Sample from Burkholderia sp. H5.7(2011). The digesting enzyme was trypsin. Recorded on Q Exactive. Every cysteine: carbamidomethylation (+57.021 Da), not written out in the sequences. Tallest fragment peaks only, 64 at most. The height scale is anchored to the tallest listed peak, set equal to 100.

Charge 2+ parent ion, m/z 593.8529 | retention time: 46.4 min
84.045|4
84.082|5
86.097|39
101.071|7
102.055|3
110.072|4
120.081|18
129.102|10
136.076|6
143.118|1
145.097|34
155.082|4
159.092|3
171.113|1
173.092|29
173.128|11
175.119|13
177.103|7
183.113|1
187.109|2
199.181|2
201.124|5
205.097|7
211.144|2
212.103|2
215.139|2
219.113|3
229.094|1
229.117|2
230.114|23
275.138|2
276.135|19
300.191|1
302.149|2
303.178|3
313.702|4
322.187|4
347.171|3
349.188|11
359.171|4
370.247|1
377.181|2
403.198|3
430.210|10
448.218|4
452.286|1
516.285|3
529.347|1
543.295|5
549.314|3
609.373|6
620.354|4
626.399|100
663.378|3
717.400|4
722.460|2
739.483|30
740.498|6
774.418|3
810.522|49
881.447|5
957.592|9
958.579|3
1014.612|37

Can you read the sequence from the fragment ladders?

Precursor m/z 593.8529, charge 2+, neutral mass 1185.691 Da.

y-ion series, C-terminus onward, starting at 19.018 (water plus a proton):
y1 175.119: +156.101 = R
y2 303.178: +128.059 = Q
y4 529.347: +226.169 = maybe L/I + L/I
y5 626.399: +97.052 = P
y6 739.483: +113.084 = L/I
y7 810.522: +71.039 = A
y8 957.592: +147.070 = F
y9 1014.612: +57.020 = G
From the end of the y ladder to the whole peptide (MH+): 172.09 = maybe A + T; order not shown

From a start of one proton (1.007), the b ions read from the N-terminal end:
b2 173.092: +172.085 = maybe A + T; order not shown
b3 230.114: +57.022 = G
b4 377.181: +147.067 = F
b5 448.218: +71.037 = A

Combined: [gap 172.085]GFALP[gap 226.169]QR. These steps give only the mass of each gap. Mass does not tell L from I, so L stands for either.

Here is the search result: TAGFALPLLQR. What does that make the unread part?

- TA: calculated 172.085, observed 172.085
- LL: calculated 226.168, observed 226.169
The whole peptide comes to 1185.687 Da, against 1185.691 measured.

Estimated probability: 99%
Peak identities: y1 175.119; y2 303.178; y4 529.347; y5 626.399; y5(2+) 313.702; y6 739.483; y6(2+) 370.247; y7 810.522; y8 957.592; y9 1014.612; b2 173.092; b3 230.114; b4 377.181; b5 448.218; y5-NH3 609.373; y6-NH3 722.460; b2-H2O 155.082; b3-H2O 212.103; b4-H2O 359.171; b5-H2O 430.210; b6-H2O 543.295; a2 145.097; a4 349.188; int GF-CO 177.103; int GF 205.097; int LP 211.144; int FA 219.113; int AGF 276.135; int AGFA 347.171; int PLLQ 452.286; immonium Q-NH3 84.045; immonium L/I 86.097; immonium Q 101.071; immonium F 120.081